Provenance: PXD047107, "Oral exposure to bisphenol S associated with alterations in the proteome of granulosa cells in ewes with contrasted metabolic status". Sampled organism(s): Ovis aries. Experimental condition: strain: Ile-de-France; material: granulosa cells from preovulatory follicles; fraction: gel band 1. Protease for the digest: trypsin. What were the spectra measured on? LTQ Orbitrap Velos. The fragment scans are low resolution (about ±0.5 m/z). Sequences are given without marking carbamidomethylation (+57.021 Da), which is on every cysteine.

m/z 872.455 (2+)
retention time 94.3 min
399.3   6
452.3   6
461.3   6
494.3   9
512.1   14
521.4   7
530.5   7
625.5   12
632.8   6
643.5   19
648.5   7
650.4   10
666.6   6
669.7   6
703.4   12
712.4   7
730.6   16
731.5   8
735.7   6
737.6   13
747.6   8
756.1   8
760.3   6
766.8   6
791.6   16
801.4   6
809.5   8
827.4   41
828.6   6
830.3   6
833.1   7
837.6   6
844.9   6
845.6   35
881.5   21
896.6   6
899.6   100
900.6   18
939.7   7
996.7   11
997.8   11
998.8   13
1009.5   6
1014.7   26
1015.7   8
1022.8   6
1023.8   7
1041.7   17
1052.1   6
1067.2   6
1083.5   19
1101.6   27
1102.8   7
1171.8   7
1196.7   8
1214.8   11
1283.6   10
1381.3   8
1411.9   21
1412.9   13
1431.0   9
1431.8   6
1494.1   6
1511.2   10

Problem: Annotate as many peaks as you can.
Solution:
y5: 461.3
y7: 703.4
y9: 899.6
y10: 1014.7
y11: 1101.6
y12: 1214.8
y14: 1431.0
b5: 530.5
b6: 643.5
b7: 730.6
b8: 845.6
b10: 1041.7
b13: 1411.9
y10-H2O: 996.7
y12-H2O: 1196.7
b6-H2O: 625.5
b7-H2O: 712.4
b8-H2O: 827.4
b10-H2O: 1023.8
b14-NH3: 1494.1
b7 iso1: 731.5
y9 iso1: 900.6
y10 iso1: 1015.7
y11 iso1: 1102.8
y14 iso1: 1431.8

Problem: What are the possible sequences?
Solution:
- SLLSELSDPVELQVAGS	secure, 99%